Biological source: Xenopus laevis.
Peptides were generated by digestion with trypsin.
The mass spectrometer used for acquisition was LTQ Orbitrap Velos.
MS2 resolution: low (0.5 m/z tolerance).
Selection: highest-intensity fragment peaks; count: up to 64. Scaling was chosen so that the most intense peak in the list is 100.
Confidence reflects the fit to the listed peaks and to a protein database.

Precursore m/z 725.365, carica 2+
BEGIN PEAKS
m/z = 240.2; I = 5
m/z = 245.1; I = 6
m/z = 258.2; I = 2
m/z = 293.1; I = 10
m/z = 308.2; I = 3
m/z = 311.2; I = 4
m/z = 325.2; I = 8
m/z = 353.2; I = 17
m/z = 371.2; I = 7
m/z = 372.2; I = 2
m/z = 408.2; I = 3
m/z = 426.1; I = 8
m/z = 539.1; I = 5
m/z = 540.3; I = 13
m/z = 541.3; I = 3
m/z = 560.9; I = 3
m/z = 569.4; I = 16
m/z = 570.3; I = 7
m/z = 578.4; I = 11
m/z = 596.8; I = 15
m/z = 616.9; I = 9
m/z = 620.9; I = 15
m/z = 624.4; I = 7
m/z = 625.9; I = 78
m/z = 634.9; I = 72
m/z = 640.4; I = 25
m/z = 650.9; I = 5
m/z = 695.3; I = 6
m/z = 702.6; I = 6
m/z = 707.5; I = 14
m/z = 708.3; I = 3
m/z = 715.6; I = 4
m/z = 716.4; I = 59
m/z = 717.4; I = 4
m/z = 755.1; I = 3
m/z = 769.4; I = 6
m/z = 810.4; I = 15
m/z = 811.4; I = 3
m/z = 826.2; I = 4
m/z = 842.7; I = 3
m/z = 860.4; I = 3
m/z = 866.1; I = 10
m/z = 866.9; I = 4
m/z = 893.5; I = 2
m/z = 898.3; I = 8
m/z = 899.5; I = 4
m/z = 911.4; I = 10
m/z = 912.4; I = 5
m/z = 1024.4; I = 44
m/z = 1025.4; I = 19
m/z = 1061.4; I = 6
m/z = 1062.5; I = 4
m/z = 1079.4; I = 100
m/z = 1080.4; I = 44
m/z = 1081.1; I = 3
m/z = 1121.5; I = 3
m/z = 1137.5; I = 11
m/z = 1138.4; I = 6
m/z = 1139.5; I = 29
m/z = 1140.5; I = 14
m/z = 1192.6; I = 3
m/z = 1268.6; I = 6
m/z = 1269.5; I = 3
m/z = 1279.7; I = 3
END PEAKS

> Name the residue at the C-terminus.
Y, that is, tyrosine.

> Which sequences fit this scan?
GLSIPRADTLDEY [0.99]

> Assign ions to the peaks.
240.2 b3-H2O
258.2 b3
293.1 y2-H2O
311.2 y2
353.2 b4-H2O
371.2 b4
372.2 b4 13C
426.1 y3
539.1 y4
540.3 y9++
596.8 y10++
624.4 b6
625.9 b12-H2O++
634.9 b12++
640.4 y11++ or y5
695.3 b7
716.4 precursor-H2O++
755.1 y6
810.4 b8
811.4 b8 13C
826.2 y7
893.5 b9-H2O
911.4 b9
912.4 b9 13C
1024.4 b10
1025.4 b10 13C
1061.4 y9-H2O
1079.4 y9
1080.4 y9 13C
1121.5 b11-H2O
1139.5 b11
1140.5 b11 13C
1192.6 y10
1268.6 b12
1269.5 b12 13C
1279.7 y11

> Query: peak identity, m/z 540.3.
m/z 540.3 is assigned as y9++, that is, the last 9 residues (PRADTLDEY), charge 2+.

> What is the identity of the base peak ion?
m/z 1079.4 = y9; the last 9 residues (PRADTLDEY), charge 1+.